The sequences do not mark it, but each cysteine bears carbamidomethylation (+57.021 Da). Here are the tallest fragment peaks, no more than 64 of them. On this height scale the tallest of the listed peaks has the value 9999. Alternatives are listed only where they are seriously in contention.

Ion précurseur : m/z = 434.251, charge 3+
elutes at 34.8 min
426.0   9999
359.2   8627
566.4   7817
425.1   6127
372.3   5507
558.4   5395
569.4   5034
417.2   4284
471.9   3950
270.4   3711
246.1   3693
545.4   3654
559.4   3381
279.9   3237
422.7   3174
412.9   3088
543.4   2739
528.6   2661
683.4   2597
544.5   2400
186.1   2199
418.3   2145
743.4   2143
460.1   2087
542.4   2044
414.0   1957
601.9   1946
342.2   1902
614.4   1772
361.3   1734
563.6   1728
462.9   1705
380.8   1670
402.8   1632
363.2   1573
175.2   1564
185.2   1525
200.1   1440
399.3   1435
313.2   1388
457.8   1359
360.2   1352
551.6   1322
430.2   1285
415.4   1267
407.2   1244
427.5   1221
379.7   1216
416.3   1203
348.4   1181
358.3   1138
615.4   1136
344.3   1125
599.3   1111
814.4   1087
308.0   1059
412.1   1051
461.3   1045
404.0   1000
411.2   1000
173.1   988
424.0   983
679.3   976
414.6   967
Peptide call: AKLTEAEQALAR (0.99)
Modified residues: none; Neutral mass: 1299.731 Da
Peaks accounted for: 175.2 = y1 | 246.1 = y2 | 359.2 = y3 | 430.2 = y4 | 558.4 = y5 | 279.9 = y5^2+ | 344.3 = y6^2+ | 379.7 = y7^2+ | 551.6 = y10^2+ | 200.1 = b2 | 313.2 = b3 | 543.4 = b5 | 614.4 = b6 | 743.4 = b7 | 372.3 = b7^2+ | 471.9 = b9^2+ | 528.6 = b10^2+ | 360.2 = y3 iso1

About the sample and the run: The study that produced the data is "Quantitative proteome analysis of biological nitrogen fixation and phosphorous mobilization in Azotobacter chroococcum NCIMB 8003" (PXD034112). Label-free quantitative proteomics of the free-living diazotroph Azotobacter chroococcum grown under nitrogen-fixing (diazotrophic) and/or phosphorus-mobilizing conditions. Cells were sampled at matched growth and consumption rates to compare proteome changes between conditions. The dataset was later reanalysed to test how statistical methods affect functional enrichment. The protein sample was treated with trypsin for digestion. MS instrument: Orbitrap Fusion | fragmentation: CID. Fragment masses are of low resolution, good to about 0.5 m/z.